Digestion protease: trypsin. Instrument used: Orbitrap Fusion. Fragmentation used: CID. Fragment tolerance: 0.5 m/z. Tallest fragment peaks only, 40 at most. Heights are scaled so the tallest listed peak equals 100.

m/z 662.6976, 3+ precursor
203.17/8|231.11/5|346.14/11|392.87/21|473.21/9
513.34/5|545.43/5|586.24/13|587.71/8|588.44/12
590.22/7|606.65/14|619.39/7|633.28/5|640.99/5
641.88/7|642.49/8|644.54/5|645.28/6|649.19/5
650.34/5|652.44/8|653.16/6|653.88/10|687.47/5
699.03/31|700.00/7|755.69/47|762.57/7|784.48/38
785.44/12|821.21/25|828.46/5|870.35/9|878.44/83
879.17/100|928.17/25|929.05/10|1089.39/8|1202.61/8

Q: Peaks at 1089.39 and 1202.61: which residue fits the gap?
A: Measured gap 113.22 versus residue mass 113.08: a match to leucine or isoleucine (L/I).

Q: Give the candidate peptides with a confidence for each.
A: MVDMLNAGEKLPVDLKGR
Confidence in the match: very high, 99%

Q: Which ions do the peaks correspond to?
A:
ion	m/z
y4	473.21
y5 +D	588.44
y6 +V	687.47
y7 +P	784.48
y7 2+	392.87
y9 2+ +KL	513.34
y11 2+ +GE	606.65
y13 2+ +NA	699.03
y14 2+ +L	755.69
y15 2+ +M	821.21
y16 3+ +D	586.24
y17 2+ +V	928.17
b2 +MV	231.11
b3 +D	346.14
b5 +ML	590.22
b10	1089.39
b10 2+	545.43
b11 +L	1202.61
b12 2+ +P	650.34
a2	203.17
y16 2+ or b16 2+	878.44
y7 13C	785.44

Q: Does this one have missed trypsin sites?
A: Missed cleavages: 2; C-terminal to K10 and K16.